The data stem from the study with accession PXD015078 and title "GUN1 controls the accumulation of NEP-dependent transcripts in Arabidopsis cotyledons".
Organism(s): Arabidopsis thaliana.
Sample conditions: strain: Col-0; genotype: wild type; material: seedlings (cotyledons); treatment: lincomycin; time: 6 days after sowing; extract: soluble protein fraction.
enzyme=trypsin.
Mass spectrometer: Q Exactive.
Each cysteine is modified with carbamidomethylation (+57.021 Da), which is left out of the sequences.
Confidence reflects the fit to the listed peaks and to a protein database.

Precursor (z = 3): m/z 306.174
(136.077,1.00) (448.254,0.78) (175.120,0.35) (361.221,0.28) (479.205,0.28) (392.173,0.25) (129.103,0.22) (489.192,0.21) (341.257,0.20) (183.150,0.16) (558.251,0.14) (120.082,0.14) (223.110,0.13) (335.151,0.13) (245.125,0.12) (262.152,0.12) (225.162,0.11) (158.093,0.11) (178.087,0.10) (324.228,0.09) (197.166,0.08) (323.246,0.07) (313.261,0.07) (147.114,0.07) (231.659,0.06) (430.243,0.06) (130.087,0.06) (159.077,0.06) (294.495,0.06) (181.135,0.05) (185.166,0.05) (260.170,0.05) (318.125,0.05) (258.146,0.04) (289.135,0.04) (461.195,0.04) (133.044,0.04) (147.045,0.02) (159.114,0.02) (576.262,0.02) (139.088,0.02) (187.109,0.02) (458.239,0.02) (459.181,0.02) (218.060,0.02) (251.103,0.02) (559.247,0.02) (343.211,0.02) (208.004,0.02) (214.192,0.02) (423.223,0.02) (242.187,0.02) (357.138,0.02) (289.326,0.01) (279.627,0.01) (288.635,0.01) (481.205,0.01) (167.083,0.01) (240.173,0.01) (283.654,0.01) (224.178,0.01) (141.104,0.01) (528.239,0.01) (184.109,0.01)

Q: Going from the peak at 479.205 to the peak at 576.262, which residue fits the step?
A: The separation is 97.057, consistent with proline (P) at residue mass 97.053.

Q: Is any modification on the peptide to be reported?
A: No, none to report.

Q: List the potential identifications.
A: KIVPSGCR [0.99]

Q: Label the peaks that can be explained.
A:
133.044	imm C(cam)
158.093	y1-NH3
175.120	y1
214.192	a2
224.178	b2-H2O
225.162	b2-NH3
242.187	b2
279.627	y5-H2O(2+)
288.635	y5(2+)
313.261	a3
318.125	y2-NH3
323.246	b3-H2O
324.228	b3-NH3
335.151	y2
341.257	b3
392.173	y3
461.195	y4-H2O
479.205	y4
558.251	y5-H2O
576.262	y5

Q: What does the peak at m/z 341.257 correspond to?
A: That peak, m/z 341.257, is b3: the first 3 residues (KIV), charge 1+.